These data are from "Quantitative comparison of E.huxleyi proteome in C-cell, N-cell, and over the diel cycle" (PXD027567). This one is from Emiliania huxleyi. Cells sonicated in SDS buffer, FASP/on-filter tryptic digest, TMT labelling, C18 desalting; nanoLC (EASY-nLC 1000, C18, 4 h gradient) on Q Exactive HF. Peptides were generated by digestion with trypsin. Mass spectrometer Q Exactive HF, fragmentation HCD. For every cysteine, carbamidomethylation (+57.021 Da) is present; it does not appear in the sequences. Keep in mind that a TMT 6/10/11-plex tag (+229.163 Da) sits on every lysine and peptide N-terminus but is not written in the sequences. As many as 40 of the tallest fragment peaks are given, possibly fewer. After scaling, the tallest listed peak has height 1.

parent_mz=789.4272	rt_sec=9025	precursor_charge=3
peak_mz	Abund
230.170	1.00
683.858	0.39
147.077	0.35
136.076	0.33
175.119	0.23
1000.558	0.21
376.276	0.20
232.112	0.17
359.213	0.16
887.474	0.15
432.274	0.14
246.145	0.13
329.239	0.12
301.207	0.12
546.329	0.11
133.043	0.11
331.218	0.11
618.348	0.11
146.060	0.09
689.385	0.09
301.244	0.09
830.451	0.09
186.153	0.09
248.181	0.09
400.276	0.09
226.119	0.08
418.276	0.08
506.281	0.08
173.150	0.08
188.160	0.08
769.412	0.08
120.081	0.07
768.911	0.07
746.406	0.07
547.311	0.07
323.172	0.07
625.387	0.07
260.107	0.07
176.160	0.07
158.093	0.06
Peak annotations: y_1 at 175.119; y_7 at 830.451; y_8 at 887.474; y_9 at 1000.558; b_1 at 359.213; b_2 at 506.281; b_3++ at 432.274; b_5++ at 546.329; b_7++ at 683.858; b_9++ at 768.911; y_1-NH3 at 158.093; a_1 at 331.218; internal-PPQ at 323.172; internal-KVEC at 746.406; imm(F) at 120.081; imm(C(cam)) at 133.043; imm(Y) at 136.076; intact tag at 230.170; b_9++ M+1 at 769.412
First choice: EFKVECDIGPPQVAYR - 99%
PTMs: only the fixed ones
Elemental formula: C101[13C]8H170N24[15N]2O30S
Precursor mass error: +3.9 ppm
Intensity explained: 60%
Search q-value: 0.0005
Protein match: Tr-type G domain-containing protein (EHUX00137_LOCUS10795, A0A7S3RYX1)